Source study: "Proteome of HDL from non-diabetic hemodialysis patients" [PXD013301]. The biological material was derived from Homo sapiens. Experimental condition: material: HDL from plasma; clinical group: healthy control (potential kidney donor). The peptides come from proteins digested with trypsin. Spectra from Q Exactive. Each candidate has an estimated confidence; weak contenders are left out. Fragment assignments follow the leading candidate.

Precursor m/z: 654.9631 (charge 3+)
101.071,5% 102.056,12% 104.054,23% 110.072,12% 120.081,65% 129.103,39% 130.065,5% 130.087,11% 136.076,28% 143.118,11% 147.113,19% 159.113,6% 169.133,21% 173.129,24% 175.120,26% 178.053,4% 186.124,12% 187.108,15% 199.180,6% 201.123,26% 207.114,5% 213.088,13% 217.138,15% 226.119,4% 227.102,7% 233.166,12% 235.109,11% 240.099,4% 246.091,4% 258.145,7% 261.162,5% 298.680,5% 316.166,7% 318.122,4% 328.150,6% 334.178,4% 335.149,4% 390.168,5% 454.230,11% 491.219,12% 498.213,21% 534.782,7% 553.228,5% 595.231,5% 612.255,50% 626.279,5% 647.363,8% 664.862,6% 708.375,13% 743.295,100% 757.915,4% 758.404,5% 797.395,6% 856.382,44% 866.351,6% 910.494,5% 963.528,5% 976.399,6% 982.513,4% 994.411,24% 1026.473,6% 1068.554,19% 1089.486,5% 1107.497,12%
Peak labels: y5 743.295, y4 612.255, y6 856.382, imm Y 136.076, y1 175.120, b9 994.411, imm M 104.054, y3 498.213, internal-PN(deam) 213.088, imm E 102.056, b4 491.219, b10 1107.497, internal-PN(deam)AGL 454.230, internal-PE 227.102, b9-H2O 976.399, y8 1026.473, b3 328.150, b7 866.351, y4-NH3 595.231, internal-PEY 390.168, b10-H2O 1089.486, internal-PEYY 553.228, y2-NH3 318.122, internal-MN 246.091, y2 335.149
ID: TPEYYPN(deam)AGLIMNYC(cam)R, highly likely, 95%
Modifications: deamidation on N7 and carbamidomethylation on C15; Calculated mass: 1961.8652 Da; Precursor mass error: +1.2 ppm; Matched intensity: 49%; Backbone bonds with an ion: 11 of 15; Protein: Apolipoprotein(a) (LPA, P08519); Neutral mass: 1961.867 Da; Stretches of unproven order: T1-E3, Y5-N7